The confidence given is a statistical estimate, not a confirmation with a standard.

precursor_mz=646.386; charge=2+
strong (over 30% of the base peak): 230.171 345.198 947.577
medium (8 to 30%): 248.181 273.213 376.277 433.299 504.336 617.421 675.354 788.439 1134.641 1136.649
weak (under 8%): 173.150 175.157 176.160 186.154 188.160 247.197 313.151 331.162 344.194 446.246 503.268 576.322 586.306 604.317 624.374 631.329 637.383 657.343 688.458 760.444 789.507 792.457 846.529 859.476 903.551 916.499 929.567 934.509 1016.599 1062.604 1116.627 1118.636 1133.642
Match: [TMT6plex]-DTTQLQK[TMT6plex]
Estimated confidence: 0.95
PTMs: a TMT 6/10/11-plex tag on the N-terminus and a TMT 6/10/11-plex tag on K7
Molecular formula: C50[13C]8H100N12[15N]2O18
Bond coverage: 5 of 6
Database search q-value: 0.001
Order taken from the database: T3-Q4
Peak identities: 345.198 [b1] | 230.171 [cleaved tag] | 947.577 [y6] | 504.336 [y2] | 675.354 [b4] | 376.277 [y1] | 617.421 [y3] | 788.439 [b5] | 637.383 [precursor-H2O 2+] | 446.246 [b2] | 846.529 [y5] | 760.444 [a5] | 916.499 [b6] | 331.162 [internal TTQ] | 313.151 [internal TTQ-H2O] | 929.567 [y6-H2O] | 657.343 [b4-H2O]

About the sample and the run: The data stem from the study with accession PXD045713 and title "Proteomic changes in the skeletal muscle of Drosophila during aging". Organism(s): Drosophila melanogaster. The sample: run type: fraction series; strain: w1118; material: thorax (skeletal muscle), male; mixed conditions: age 1 week and 8 weeks; fraction: 13. Protein cleavage by trypsin. Mass spectrometer Orbitrap Fusion, fragmentation HCD.